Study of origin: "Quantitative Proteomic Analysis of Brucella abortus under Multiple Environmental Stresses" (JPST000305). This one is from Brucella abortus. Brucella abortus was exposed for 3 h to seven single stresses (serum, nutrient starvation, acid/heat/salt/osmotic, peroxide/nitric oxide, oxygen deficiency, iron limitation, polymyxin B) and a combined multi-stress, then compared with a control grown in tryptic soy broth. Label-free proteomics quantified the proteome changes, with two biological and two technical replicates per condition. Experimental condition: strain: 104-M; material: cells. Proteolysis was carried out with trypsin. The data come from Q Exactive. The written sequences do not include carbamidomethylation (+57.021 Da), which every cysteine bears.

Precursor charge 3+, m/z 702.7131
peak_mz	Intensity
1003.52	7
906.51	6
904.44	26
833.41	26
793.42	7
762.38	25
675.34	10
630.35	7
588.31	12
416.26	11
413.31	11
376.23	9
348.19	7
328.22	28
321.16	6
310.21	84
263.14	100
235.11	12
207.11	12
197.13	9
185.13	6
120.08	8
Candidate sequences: {"SFIASVAALSGVVAASSGDAGLR": "90%"}
Formula: C91H152N26O31
Theoretical neutral mass: 2105.1117 Da
Precursor mass error: +2.7 ppm
Share of listed intensity explained: 36%
Backbone bonds with an ion: 9 of 22
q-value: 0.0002
From protein: NagB, glucosamine-fructose-6-phosphate aminotransferase (nagB, Q579D1)
Species: Brucella abortus
Measured neutral mass: 2105.117 Da
Order not fixed by the main ion series: S1-F2, A4-V12, G18-D19, A20-R23
Annotated peaks: 416.26 -> y4, 588.31 -> y6, 675.34 -> y7, 762.38 -> y8, 833.41 -> y9, 904.44 -> y10, 1003.52 -> y11, 235.11 -> b2, 348.19 -> b3, 207.11 -> a2, 120.08 -> immonium F